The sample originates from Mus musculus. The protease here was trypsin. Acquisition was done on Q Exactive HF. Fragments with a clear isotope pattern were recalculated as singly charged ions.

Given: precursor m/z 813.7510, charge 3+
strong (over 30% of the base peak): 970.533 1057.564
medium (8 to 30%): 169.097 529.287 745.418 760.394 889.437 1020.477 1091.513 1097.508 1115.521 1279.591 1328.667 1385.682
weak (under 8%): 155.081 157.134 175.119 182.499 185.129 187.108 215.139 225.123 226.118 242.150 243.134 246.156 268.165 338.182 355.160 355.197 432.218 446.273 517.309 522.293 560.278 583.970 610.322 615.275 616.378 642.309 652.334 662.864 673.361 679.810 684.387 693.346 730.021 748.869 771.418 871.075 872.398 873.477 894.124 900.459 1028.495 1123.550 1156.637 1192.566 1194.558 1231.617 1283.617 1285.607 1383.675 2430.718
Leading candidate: KLEQEEDVGSPAVSPQEVAALSR, firm
Mods: none; Chemical formula: C103H171N29O39; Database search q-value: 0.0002; Protein match: Probable ATP-dependent RNA helicase DHX34 (Dhx34, Q9DBV3); Observed mass: 2438.231 Da
Peak labels: 157.134 -> AL-CO internal, 169.097 -> PA internal, 175.119 -> y1, 185.129 -> AL internal, 187.108 -> VS internal, 215.139 -> LE-CO internal, 225.123 -> LE-H2O internal, 226.118 -> PQ internal, 242.150 -> VAA internal, 243.134 -> LE internal, 268.165 -> PAV internal, 355.160 -> PQE internal, 355.197 -> SPAV internal, 446.273 -> y4, 517.309 -> y5, 529.287 -> y10++, 610.322 -> b5-H2O, 616.378 -> y6, 642.309 -> b12++, 662.864 -> y13++, 745.418 -> y7, 872.398 -> b7, 873.477 -> y8, 970.533 -> y9, 1028.495 -> b9, 1057.564 -> y10, 1097.508 -> b10-H2O, 1115.521 -> b10, 1156.637 -> y11, 1194.558 -> b11-H2O, 1283.617 -> b12